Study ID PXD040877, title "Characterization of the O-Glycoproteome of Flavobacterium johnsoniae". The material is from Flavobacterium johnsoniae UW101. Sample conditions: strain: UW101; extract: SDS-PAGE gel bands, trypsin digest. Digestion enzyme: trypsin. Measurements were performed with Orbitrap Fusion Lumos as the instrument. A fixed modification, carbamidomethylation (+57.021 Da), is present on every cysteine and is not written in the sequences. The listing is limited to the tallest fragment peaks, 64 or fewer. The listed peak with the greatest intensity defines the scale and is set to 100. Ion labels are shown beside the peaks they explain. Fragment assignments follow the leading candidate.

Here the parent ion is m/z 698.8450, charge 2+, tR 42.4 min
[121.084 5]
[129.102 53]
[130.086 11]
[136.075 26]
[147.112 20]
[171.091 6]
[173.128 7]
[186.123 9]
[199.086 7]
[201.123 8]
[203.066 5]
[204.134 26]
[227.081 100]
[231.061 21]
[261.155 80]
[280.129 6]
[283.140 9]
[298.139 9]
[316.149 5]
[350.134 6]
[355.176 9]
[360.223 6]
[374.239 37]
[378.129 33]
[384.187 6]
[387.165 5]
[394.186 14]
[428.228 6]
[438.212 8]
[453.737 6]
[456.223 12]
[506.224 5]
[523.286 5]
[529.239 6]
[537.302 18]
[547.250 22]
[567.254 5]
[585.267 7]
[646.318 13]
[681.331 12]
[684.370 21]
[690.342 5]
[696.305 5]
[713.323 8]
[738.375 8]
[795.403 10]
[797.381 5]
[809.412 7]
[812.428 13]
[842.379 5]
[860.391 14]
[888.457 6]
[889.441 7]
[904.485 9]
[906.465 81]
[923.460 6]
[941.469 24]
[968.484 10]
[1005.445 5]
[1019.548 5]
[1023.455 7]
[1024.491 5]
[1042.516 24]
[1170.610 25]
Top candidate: no peptide assigned